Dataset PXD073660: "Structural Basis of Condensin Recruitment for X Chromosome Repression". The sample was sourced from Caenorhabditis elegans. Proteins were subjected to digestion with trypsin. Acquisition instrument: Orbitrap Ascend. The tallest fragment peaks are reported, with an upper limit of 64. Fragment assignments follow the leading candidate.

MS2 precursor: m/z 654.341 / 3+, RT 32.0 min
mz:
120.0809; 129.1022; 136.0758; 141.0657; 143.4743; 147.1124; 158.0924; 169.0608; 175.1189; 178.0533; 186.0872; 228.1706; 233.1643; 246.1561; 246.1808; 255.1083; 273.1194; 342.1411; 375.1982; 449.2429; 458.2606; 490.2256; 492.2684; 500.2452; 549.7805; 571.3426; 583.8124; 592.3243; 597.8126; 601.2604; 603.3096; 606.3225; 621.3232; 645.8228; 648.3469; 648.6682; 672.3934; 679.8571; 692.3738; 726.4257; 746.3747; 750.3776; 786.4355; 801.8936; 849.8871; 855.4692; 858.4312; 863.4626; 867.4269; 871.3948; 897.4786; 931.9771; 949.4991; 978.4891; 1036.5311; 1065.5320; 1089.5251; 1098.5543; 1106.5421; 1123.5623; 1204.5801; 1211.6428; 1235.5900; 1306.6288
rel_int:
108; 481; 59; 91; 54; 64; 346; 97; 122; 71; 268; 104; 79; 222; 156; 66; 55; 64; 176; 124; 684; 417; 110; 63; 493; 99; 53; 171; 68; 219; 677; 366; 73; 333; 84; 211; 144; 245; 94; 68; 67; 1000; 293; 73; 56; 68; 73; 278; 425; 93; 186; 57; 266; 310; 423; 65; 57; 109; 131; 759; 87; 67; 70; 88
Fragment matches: 175.12 y1; 246.16 y2; 375.20 y3; 490.23 y4; 603.31 y5; 750.38 y6; 863.46 y7; 978.49 y8; 1106.54 y9; 1235.59 y10; 1306.63 y11; 746.37 y12^2; 867.43 y14^2; 228.17 b2; 726.43 b6; 855.47 b7; 492.27 b8^2; 1098.55 b9; 549.78 b9^2; 1211.64 b10; 606.32 b10^2; 679.86 b11^2; 858.43 b14^2; 158.09 y1-NH3; 1089.53 y9-NH3; 801.89 y13-NH3^2; 597.81 b10-NH3^2; 648.67 precursor-NH3^3; 120.08 imm F
Leading candidate: VKNQK(+57.02)AEQDLFIDEAR - probable
Mods: carbamidomethylation on K5 | Molecular formula: C84H137N25O29 | Theoretical neutral mass: 1960.0014 Da | Explained intensity: 52% | Bonds covered: 13 of 15 | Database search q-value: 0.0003 | Neutral mass: 1960.001 Da